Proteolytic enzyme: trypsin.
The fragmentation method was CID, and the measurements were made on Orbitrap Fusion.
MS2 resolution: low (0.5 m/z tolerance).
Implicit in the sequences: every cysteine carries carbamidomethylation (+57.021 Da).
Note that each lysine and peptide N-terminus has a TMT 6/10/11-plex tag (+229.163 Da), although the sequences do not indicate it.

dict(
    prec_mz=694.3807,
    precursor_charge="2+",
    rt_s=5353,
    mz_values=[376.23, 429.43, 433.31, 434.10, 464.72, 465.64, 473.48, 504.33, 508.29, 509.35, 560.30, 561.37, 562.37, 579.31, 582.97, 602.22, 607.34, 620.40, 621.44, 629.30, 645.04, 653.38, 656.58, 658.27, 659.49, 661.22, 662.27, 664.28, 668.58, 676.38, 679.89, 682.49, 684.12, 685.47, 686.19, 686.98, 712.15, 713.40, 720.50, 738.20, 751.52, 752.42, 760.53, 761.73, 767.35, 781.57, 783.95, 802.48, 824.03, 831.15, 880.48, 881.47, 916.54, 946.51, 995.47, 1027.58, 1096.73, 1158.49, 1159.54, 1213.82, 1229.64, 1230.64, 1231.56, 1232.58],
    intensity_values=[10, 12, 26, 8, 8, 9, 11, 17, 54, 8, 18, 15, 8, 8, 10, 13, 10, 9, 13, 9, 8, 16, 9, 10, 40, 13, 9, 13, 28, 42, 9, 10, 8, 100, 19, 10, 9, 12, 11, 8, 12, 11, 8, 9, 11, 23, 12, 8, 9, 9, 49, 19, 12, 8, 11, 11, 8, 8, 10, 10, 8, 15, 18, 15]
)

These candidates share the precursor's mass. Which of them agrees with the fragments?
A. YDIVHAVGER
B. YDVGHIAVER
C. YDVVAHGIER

Option: A; peptide: YDIVHAVGER. b and y ions with a match: 12 for A, 7 for B and 7 for C.

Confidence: high, 99%
Peak assignments: 464.72 -> b6^2 | 508.29 -> b2 | 509.35 -> b2 13C | 621.44 -> b3 | 668.58 -> y6 | 685.47 -> prec-18^2 | 720.50 -> b4 | 767.35 -> y7 | 880.48 -> y8 | 881.47 -> y8 13C | 995.47 -> y9 | 1027.58 -> b7 | 1213.82 -> b9